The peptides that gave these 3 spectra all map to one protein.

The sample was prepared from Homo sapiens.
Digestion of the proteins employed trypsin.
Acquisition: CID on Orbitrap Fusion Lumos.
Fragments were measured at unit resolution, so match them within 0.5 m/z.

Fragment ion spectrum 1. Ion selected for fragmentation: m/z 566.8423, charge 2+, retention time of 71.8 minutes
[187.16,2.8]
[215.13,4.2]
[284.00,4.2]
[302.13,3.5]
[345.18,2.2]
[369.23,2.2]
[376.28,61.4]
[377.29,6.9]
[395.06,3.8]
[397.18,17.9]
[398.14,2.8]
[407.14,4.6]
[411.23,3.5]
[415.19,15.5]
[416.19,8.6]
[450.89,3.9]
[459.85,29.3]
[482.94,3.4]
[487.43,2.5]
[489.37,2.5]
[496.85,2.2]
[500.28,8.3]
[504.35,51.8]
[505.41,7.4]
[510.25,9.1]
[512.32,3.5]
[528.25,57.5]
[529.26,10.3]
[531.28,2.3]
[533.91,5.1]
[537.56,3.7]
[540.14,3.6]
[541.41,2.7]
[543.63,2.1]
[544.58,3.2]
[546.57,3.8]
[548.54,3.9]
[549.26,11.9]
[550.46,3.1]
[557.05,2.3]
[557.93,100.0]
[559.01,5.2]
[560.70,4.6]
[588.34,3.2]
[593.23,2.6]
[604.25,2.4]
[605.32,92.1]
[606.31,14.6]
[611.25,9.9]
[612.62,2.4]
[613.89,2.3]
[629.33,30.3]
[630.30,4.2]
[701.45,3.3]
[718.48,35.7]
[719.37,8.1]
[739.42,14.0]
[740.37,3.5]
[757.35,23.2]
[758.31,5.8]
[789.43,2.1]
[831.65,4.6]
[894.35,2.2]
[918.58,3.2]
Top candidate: DVSLLTQK[TMT6plex] (prob. 99%)
What each peak is: 187.16 a2; 215.13 b2; 284.00 b3-H2O; 302.13 b3; 376.28 y1; 377.29 y1 13C; 397.18 b4-H2O; 398.14 b4-H2O 13C; 415.19 b4; 459.85 y6 2+; 500.28 a5 or y7-H2O 2+; 504.35 y2; 505.41 y2 13C; 510.25 b5-H2O; 528.25 b5; 529.26 b5 13C; 557.93 precursor-H2O 2+; 588.34 y3-NH3; 605.32 y3; 606.31 y3 13C; 611.25 b6-H2O; 629.33 b6; 630.30 b6 13C; 701.45 y4-NH3; 718.48 y4; 719.37 y4 13C; 739.42 b7-H2O; 757.35 b7; 758.31 b7 13C; 918.58 y6

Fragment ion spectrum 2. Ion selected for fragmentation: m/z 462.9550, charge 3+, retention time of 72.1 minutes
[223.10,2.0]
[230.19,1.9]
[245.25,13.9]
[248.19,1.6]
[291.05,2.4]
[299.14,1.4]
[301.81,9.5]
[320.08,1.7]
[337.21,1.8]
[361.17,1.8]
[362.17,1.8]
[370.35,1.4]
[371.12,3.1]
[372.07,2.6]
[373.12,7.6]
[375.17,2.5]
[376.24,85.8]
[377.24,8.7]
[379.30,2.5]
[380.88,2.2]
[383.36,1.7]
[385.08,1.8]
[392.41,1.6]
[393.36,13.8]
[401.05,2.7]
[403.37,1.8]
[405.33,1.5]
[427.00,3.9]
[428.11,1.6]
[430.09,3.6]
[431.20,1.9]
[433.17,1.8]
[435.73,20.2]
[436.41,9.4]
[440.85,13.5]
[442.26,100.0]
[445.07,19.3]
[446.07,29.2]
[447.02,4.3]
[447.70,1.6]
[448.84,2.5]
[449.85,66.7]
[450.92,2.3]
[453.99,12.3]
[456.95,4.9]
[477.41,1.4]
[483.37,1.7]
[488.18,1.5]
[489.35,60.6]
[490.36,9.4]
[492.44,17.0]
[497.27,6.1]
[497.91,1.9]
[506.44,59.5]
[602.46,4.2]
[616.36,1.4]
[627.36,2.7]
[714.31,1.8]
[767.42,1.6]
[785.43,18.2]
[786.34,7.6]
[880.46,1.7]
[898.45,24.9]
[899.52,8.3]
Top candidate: IDREISAILK[TMT6plex] (prob. 99%)
What each peak is: 245.25 y2 2+; 301.81 y3 2+; 376.24 y1; 377.24 y1 13C; 380.88 y5 2+; 393.36 b7 2+; 440.85 b8-H2O 2+; 449.85 b8 2+; 489.35 y2; 490.36 y2 13C; 506.44 b9 2+; 602.46 y3; 627.36 b5; 785.43 b7; 786.34 b7 13C; 898.45 b8; 899.52 b8 13C

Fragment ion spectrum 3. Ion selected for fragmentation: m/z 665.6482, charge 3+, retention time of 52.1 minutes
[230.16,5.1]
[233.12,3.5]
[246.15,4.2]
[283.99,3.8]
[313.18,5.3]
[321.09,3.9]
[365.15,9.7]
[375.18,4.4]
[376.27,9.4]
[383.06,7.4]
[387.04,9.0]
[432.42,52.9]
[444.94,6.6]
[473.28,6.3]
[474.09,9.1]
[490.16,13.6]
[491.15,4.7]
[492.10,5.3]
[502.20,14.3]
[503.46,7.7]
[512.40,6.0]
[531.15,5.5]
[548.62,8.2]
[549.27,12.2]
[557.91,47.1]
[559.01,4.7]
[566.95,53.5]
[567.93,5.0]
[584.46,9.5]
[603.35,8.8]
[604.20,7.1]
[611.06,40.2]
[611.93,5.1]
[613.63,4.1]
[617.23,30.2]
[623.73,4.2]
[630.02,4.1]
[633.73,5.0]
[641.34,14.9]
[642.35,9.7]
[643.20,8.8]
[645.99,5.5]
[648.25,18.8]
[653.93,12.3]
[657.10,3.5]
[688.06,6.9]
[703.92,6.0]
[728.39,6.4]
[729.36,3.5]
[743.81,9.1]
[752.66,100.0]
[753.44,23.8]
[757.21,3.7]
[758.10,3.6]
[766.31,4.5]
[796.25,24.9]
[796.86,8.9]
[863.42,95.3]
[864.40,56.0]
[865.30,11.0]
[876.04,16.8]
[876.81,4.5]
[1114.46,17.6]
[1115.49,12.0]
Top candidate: EDC[Carbamidomethyl]SPADK[TMT6plex]PYIDEAR (prob. 99%)
What each peak is: 246.15 y2; 375.18 y3; 387.04 b3-H2O; 432.42 y7 2+; 473.28 y4-NH3; 474.09 b4-H2O; 490.16 y4; 491.15 y4 13C; 492.10 b4; 502.20 y11 3+; 557.91 b8-H2O 2+; 566.95 b8 2+; 584.46 y13 3+; 603.35 y5; 611.06 y8 2+; 703.92 y10 2+; 752.66 y11 2+; 757.21 b7-H2O; 766.31 y6; 796.25 y12 2+; 863.42 y7; 864.40 y7 13C; 1114.46 b8-H2O; 1115.49 b8-H2O 13C

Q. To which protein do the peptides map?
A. Carboxymethylenebutenolidase homolog (CMBL, Q96DG6).

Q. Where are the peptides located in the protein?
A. IDREISAILK (106-115), DVSLLTQK (186-193), EDCSPADKPYIDEAR (220-234).

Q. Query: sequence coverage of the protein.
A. Out of 245 residues, 33; that is 13%.